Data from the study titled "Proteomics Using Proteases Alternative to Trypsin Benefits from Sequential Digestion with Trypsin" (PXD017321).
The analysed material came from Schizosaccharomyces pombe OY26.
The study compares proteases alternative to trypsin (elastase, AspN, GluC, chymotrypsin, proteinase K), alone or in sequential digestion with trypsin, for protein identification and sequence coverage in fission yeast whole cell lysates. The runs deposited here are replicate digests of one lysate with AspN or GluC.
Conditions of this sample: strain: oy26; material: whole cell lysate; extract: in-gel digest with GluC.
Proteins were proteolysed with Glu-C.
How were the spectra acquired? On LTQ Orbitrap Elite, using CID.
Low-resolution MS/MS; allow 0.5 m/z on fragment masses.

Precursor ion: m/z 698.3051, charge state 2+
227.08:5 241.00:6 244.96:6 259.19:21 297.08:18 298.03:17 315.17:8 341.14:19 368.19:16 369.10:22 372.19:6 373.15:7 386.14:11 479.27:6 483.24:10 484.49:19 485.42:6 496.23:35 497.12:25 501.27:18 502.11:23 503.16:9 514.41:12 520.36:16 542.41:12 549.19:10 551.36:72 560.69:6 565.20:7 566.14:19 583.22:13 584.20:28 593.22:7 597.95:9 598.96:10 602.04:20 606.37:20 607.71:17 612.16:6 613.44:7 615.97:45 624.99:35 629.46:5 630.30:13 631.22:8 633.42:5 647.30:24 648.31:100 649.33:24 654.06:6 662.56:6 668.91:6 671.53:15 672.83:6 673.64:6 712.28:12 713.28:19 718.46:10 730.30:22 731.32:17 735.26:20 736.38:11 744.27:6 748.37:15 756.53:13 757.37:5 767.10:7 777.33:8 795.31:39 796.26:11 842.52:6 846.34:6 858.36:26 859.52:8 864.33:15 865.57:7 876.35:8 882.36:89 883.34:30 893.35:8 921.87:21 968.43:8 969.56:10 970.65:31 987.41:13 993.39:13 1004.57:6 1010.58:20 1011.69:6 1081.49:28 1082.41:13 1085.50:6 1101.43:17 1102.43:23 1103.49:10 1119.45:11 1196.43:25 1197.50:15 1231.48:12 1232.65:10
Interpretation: QADAQSFKQDEE
Conf.: near certain
PTMs: none
Chemical formula: C57H86N16O25
Precursor mass error: +0.5 ppm
Backbone bonds with an ion: 10 of 11
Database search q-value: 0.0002
Taxon: Schizosaccharomyces pombe
Fragment ions:
- y5, 648.31
- y6, 795.31
- y7, 882.36
- y8, 1010.58
- y9, 1081.49
- y10, 1196.43
- y10^2, 598.96
- b3, 315.17
- b4, 386.14
- b7, 748.37
- b8, 876.35
- b9, 1004.57
- b10, 1119.45
- b11^2, 624.99
- y5-H2O, 630.30
- y6-H2O, 777.33
- y7-H2O, 864.33
- y8-NH3, 993.39
- b3-H2O, 297.08
- b4-H2O, 368.19
- b4-NH3, 369.10
- b5-H2O, 496.23
- b6-H2O, 583.22
- b6-NH3, 584.20
- b7-H2O, 730.30
- b8-H2O, 858.36
- b9-NH3, 987.41
- b10-H2O, 1101.43
- b10-NH3, 1102.43
- b11-NH3, 1231.48
- y5 13C, 649.33
- y6 13C, 796.26
- b8-H2O 13C, 859.52
- y7 13C, 883.34
- y8 13C, 1011.69
- y9 13C, 1082.41
- b10-NH3 13C, 1103.49
- y10 13C, 1197.50
- b11-NH3 13C, 1232.65